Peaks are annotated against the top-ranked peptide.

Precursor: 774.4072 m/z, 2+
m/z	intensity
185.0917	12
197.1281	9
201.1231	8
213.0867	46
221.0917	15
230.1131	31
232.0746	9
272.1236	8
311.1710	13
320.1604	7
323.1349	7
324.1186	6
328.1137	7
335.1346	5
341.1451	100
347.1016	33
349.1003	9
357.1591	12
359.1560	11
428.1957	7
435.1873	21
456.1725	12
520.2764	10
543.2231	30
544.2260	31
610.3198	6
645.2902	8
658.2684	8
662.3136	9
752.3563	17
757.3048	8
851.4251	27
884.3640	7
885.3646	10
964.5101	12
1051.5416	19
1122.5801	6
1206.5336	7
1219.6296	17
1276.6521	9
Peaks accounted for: 752.3563 y(6)+, 851.4251 y(7)+, 964.5101 y(8)+, 1051.5416 y(9)+, 1122.5801 y(10)+, 1219.6296 y(11)+, 610.3198 y(11)++, 1276.6521 y(12)+, 311.1710 b(4)-H2O+
Rank 1: GITGPASIVYEDAVR [almost certain, 99%]
Chemical formula: C68H110N18O23
Calculated monoisotopic mass: 1546.7991 Da
Bonds covered: 7 of 14
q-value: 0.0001
Protein match: Uncharacterized protein (CTHT_0014760, G0S1T6)
Location: 276-290
Measured neutral mass: 1546.800 Da

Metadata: Taxon: Thermochaetoides thermophila. The sample: material: purified mitochondrial complex I. The protease used was trypsin. Instrument used: Orbitrap Fusion Lumos. Fragmentation used: HCD.